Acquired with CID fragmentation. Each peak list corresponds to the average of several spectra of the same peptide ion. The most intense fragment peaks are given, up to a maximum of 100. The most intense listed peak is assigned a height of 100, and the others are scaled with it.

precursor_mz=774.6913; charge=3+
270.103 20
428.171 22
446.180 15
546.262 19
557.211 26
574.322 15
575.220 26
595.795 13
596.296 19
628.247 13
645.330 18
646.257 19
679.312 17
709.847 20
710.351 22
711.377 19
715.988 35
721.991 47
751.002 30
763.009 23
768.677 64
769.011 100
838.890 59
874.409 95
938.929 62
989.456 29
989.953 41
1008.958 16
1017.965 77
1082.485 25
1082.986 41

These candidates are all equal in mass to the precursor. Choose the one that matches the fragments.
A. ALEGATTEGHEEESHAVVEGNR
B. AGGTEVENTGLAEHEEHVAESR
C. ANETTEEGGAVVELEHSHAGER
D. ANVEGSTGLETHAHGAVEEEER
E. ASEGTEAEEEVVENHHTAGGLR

E, sequence ASEGTEAEEEVVENHHTAGGLR. Count the b and y ions that match: 0 for A, 0 for B, 2 for C, 0 for D and 13 for E.

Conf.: 99%
Ions assigned: y6 = 574.322; y7 = 711.377; y10++ = 546.262; y11++ = 595.795; y12++ = 645.330; y13++ = 709.847; y15++ = 838.890; y16++ = 874.409; y17++ = 938.929; y18++ = 989.456; y19++ = 1017.965; y20++ = 1082.485; y20+++ = 721.991; y21+++ = 751.002; b5 = 446.180; b6 = 575.220; b7 = 646.257; y19-H2O++ = 1008.958; b3-H2O = 270.103; b5-H2O = 428.171; b6-H2O = 557.211; b7-H2O = 628.247; p-H2O+++ = 768.677; p-NH3+++ = 769.011; y11++ isotope = 596.296; y13++ isotope = 710.351; y18++ isotope = 989.953; y20++ isotope = 1082.986